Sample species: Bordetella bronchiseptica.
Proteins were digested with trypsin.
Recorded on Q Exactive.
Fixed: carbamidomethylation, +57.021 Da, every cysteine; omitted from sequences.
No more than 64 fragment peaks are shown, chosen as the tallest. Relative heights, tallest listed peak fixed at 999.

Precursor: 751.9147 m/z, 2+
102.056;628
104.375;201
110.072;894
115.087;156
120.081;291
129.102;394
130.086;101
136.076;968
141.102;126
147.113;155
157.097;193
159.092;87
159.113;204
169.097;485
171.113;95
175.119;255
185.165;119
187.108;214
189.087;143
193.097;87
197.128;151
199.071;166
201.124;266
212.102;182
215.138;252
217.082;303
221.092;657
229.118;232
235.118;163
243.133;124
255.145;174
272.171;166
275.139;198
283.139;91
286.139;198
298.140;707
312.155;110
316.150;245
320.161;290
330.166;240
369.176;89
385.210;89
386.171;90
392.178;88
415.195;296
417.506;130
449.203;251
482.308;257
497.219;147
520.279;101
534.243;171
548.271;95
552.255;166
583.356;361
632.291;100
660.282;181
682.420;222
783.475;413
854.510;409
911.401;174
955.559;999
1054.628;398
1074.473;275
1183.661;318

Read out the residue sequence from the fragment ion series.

The uncharged mass of the precursor at m/z 751.9147 (2+) is 1501.815 Da.

y ladder from the C-terminus, baseline water + proton = 19.018:
y1 175.119: +156.101 = R
y2 272.171: +97.052 = P
y4 482.308: +210.137 = a gap (could be L/I + P, in either order)
y5 583.356: +101.048 = T
y6 682.420: +99.064 = V
y7 783.475: +101.055 = T
y8 854.510: +71.035 = A
y9 955.559: +101.049 = T
y10 1054.628: +99.069 = V
y11 1183.661: +129.033 = E
The last y ion falls 319.16 short of MH+, which corresponds to a gap (could be R + Y, in either order)

b ladder, read from the N-terminal end, beginning with a proton (1.007):
b2 221.092: +220.085 = a gap (could be G + Y, in either order)
b3 320.161: +99.069 = V
b4 449.203: +129.042 = E
b5 548.271: +99.068 = V

That gives (220.085 Da)VEVTATVT(210.137 Da)PR; these steps do not settle the rest.

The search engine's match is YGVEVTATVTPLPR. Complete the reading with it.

220.085: YG, 220.085 by calculation
210.137: PL, 210.137 by calculation
Total: 1501.814 Da calculated, 1501.815 Da from the precursor.

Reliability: very high
Marked peaks:
mz,ion
102.056,E immonium
136.076,Y immonium
175.119,y1
193.097,a2
221.092,b2
255.145,y2-NH3
272.171,y2
286.139,int. GVE
312.155,int. EVT-H2O
320.161,b3
330.166,int. EVT
385.210,int. GVEV
449.203,b4
482.308,y4
520.279,a5
548.271,b5
583.356,y5
682.420,y6
783.475,y7
854.510,y8
955.559,y9
1054.628,y10
1183.661,y11